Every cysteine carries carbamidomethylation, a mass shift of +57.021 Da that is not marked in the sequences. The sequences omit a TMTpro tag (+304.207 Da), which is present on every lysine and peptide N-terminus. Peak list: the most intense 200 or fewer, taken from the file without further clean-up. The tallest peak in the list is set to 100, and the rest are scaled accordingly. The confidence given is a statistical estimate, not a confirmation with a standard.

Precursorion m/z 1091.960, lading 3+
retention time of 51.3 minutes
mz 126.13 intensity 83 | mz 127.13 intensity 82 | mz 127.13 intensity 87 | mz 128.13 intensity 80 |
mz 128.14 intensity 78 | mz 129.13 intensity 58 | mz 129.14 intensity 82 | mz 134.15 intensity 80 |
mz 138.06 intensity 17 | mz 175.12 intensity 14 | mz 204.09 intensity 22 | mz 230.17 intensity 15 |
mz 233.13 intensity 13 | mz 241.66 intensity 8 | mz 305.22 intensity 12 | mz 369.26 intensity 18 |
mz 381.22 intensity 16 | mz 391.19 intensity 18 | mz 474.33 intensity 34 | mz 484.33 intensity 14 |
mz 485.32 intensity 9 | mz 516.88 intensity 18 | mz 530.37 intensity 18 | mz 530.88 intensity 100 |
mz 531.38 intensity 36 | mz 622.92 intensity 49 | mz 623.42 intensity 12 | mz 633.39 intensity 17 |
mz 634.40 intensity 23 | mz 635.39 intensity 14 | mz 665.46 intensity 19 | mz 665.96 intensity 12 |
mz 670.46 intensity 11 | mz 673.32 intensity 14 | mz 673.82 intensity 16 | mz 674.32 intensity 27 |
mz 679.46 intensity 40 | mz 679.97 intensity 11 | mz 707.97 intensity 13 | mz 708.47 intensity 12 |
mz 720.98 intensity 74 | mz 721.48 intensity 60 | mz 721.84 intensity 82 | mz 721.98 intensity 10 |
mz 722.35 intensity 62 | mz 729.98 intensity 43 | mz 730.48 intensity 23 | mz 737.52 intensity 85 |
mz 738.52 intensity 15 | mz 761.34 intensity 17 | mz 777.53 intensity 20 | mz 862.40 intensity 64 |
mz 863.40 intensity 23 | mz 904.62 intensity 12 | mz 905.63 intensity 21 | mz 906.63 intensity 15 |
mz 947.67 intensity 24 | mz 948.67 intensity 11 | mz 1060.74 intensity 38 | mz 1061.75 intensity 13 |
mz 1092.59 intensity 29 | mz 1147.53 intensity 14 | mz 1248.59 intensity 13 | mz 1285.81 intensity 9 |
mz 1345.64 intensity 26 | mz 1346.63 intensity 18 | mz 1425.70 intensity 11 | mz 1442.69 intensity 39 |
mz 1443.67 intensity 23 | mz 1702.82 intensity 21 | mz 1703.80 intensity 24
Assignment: KPLLPSLTLPYPPTGLDTSPGESER [90%]
Mods: only the fixed ones
Intensity explained: 81%
Bond coverage: 16 of 24
Protein: Capping protein inhibiting regulator of actin like (Cracdl, E9Q3M9)
Stretches of unproven order: P2-L3, P5-S6, P10-Y11, G15-D17, P20-E22, S23-E24
Identified fragments: b4++ = 530.88; reporter = 127.13; b1 = 737.52; reporter = 126.13; y14++ = 721.84; reporter = 129.14; reporter = 127.13; reporter = 128.13; reporter = 134.15; reporter = 128.14; b8-H2O++ = 720.98; y8 = 862.40; y14++ iso1 = 722.35; b8-H2O++ iso1 = 721.48; reporter = 129.13; b6++ = 622.92; b8++ = 729.98; b7++ = 679.46; y14 = 1442.69; b4 = 1060.74; b4++ iso1 = 531.38; b3++ = 474.33; y6 = 674.32; y13 = 1345.64; b3 = 947.67; y8 iso1 = 863.40; b8++ iso1 = 730.48; y16 = 1702.82; b9-H2O++ = 777.53; y3 = 391.19; y13 iso1 = 1346.63; b1++ = 369.26; y7 = 761.34; y13++ iso1 = 673.82; b1 iso1 = 738.52; y11 = 1147.53; y13++ = 673.32; y1 = 175.12; b4 iso1 = 1061.75; y12 = 1248.59; b6++ iso1 = 623.42; intact tag = 305.22; b7-H2O++ = 670.46; b3 iso1 = 948.67; b7++ iso1 = 679.97

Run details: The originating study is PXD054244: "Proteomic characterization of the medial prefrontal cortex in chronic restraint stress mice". The sample comes from Mus musculus. Sample details: material: medial prefrontal cortex. Digestion enzyme: trypsin. Source instrument: Orbitrap Fusion Lumos.